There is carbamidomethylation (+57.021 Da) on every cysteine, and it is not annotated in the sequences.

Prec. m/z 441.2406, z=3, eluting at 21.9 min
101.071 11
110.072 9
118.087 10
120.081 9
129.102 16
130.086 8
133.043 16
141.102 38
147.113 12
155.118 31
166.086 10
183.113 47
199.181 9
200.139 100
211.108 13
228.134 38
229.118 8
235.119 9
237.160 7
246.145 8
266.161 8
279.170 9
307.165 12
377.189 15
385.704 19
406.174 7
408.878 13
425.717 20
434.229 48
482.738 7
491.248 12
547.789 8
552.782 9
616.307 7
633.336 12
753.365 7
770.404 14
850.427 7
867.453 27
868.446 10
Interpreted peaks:
101.071 imm(Q)
110.072 imm(H)
118.087 y1
133.043 imm(C(cam))
200.139 a2
211.108 b2-NH3
228.134 b2
229.118 y2-NH3
235.119 int PH
246.145 y2
266.161 int HK
377.189 y6-NH3++
385.704 y6++
406.174 y3
425.717 y7-NH3++
434.229 y7++
482.738 y8-NH3++
491.248 y8++
547.789 y9++
616.307 y5-NH3
633.336 y5
753.365 y6-NH3
770.404 y6
850.427 y7-NH3
867.453 y7
Peptide: NILNPHKVCQV (confidence 0.99)
Mods: only the fixed ones | Monoisotopic mass: 1320.6972 Da | Precursor error: +2.1 ppm | Bonds covered: 8 of 10 | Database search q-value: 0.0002 | Source protein: Glycolate oxidase, subunit GlcD (ANACAC_01353, B0MCR1) | Location: 457-467 | Measured neutral mass: 1320.700 Da

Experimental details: The study's record names Anaerostipes caccae and Pseudoramibacter alactolyticus. Experimental condition: material: cells; time: mid-exponential phase. The sample was digested using trypsin. MS/MS on Q Exactive, fragmentation by HCD.